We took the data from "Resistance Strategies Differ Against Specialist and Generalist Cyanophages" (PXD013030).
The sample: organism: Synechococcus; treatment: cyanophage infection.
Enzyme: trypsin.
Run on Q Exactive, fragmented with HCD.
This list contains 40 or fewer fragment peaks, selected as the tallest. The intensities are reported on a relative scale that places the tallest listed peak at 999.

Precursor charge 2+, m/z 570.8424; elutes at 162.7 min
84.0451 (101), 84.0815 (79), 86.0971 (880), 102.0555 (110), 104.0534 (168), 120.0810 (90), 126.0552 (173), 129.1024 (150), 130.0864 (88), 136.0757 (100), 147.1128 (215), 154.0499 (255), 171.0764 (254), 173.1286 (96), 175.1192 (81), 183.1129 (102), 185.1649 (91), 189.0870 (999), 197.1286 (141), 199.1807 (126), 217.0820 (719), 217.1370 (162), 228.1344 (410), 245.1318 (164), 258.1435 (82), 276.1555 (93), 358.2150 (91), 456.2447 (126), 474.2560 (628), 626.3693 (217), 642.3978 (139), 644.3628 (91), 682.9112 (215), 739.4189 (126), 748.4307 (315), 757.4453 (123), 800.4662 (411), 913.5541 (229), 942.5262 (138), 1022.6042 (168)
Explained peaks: 147.1128 = y1, 642.3978 = y5, 800.4662 = y7, 913.5541 = y8, 228.1344 = b3, 129.1024 = y1-H2O, 130.0864 = y1-NH3, 84.0815 = imm K-NH3, 86.0971 = imm L/I
Candidate: AGVIGTPWLVK [0.90]
Chemical formula: C55H89N13O13
Theoretical neutral mass: 1139.6703 Da
Matched intensity: 29%
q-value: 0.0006